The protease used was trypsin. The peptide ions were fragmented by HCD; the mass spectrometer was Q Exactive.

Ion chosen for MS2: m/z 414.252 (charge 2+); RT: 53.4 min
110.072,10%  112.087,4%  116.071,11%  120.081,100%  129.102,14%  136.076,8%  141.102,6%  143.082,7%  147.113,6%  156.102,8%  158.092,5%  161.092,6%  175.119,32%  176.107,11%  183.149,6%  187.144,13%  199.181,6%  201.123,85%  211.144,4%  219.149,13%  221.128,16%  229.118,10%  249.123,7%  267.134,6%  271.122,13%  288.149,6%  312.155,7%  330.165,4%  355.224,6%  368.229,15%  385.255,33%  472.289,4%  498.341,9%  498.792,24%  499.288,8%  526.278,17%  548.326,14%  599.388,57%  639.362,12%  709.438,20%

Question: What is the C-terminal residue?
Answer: Arginine, symbol R.

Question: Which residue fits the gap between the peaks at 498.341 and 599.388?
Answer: The gap comes to 101.047. The residue that fits is threonine (T), residue mass 101.048.

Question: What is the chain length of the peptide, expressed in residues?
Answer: Its length is 7 residues.

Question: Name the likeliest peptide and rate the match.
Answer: DITIPLR (high)

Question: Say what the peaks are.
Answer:
y1+	175.119
y3+	385.255
y4+	498.341
y5+	599.388
b2+	229.118
b3+	330.165
y1-NH3+	158.092
y3-NH3+	368.229
b3-H2O+	312.155
a2+	201.123
internal IP-CO	183.149
internal IP	211.144
immonium R-NH3	112.087

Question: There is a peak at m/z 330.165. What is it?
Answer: Peak at m/z 330.165, assigned b3+: the first 3 residues (DIT), charge 1+.